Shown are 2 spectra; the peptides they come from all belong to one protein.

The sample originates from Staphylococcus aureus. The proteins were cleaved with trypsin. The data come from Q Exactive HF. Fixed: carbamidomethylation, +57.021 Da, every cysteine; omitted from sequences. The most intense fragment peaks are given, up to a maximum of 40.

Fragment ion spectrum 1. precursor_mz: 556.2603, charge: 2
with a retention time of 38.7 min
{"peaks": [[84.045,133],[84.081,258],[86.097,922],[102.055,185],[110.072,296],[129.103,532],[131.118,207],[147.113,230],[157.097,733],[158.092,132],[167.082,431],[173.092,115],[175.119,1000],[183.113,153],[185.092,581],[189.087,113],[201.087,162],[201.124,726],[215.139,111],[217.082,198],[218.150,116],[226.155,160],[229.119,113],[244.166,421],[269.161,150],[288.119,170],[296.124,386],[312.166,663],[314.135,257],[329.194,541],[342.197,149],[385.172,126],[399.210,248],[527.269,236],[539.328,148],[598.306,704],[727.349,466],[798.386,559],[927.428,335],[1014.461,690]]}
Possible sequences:
* PSEAEAQSHR (0.99)
Interpreted peaks: immonium E-H2O 84.05, immonium E 102.06, immonium H 110.07, a(2) 157.10, y(1)-NH3 158.09, b(2)-H2O 167.08, internal-EA-CO 173.09, y(1) 175.12, b(2) 185.09, internal-SE-CO 189.09, internal-EA 201.09, internal-SE 217.08, internal-SEA 288.12, b(3)-H2O 296.12, b(3) 314.14, b(4) 385.17, y(3) 399.21, y(4) 527.27, y(5) 598.31, y(6) 727.35, y(7) 798.39, y(8) 927.43, y(9) 1014.46

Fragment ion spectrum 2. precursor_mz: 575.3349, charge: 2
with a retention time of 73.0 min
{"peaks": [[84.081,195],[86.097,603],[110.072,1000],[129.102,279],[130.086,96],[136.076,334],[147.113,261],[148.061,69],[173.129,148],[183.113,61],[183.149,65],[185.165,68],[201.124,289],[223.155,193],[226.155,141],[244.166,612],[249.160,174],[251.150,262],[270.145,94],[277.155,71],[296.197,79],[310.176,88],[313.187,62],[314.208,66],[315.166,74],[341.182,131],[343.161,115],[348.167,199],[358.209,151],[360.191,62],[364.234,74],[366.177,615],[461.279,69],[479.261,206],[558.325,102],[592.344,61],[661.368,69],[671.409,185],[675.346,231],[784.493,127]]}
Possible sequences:
* DLHLISINPK (0.99)
Interpreted peaks: immonium K-NH3 84.08, immonium L/I 86.10, immonium H 110.07, y(1)-H2O 129.10, y(1)-NH3 130.09, y(1) 147.11, a(2) 201.12, internal-LH-CO 223.16, y(2)-H2O 226.16, y(2) 244.17, internal-LH 251.15, internal-LIS-H2O 296.20, internal-LIS 314.21, internal-SIN 315.17, y(3)-NH3 341.18, b(3)-H2O 348.17, y(3) 358.21, internal-LHL 364.23, b(3) 366.18, y(8)++ 461.28, b(4) 479.26, y(5) 558.33, b(5) 592.34, b(6)-H2O 661.37, y(6) 671.41, y(7) 784.49

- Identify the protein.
  Proline--tRNA ligase (proS, Q99UK9).

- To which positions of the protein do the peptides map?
  PSEAEAQSHR (15-24), DLHLISINPK (471-480).

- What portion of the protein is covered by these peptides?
  20 of the 567 residues, or 4%.